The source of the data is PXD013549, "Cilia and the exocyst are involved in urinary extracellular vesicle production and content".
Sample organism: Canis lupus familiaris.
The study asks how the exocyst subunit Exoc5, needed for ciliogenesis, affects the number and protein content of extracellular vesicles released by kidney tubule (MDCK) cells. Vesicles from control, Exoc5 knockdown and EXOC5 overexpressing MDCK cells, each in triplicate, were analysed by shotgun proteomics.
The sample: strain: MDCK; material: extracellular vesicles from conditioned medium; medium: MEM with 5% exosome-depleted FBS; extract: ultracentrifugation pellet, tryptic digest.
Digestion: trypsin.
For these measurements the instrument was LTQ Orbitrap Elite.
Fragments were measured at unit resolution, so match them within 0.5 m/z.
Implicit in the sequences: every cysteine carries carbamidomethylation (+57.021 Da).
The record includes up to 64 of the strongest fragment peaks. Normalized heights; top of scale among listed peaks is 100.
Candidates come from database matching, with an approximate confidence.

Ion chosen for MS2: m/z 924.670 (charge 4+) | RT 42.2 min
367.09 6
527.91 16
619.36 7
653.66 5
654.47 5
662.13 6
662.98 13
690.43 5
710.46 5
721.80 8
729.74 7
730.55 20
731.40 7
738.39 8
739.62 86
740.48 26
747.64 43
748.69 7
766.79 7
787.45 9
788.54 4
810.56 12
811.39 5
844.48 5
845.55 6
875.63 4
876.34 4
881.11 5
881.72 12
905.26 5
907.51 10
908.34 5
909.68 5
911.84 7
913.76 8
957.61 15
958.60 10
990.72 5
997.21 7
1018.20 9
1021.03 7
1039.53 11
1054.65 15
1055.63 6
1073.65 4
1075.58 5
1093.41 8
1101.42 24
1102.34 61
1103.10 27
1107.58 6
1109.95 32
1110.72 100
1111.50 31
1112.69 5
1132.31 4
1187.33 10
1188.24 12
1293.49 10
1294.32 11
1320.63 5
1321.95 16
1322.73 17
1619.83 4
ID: VGDRGPAGPP(ox)GGP(ox)GDKGDPGEDGQP(ox)GPDGPP(ox)GPAGTTGQR (prob. 25%) or VGDRGPAGPP(ox)GGPGDKGDP(ox)GEDGQP(ox)GPDGPP(ox)GPAGTTGQR (prob. 5%)
The doubt is over which residue is modified.
Fragment assignments for the leading candidate:
619.36	y_6
690.43	y_7
787.45	y_8
844.48	y_9
957.61	y_10
1054.65	y_11
527.91	y_11++
747.64	y_16++
990.72	y_21++
907.51	y_29+++
710.46	b_8
1619.83	b_18
810.56	b_18++
1102.34	b_24++
1187.33	b_26++
1293.49	b_28++
1321.95	b_29++
881.72	b_29+++
1322.73	y_28-H2O++
788.54	y_8 iso1
958.60	y_10 iso1
1055.63	y_11 iso1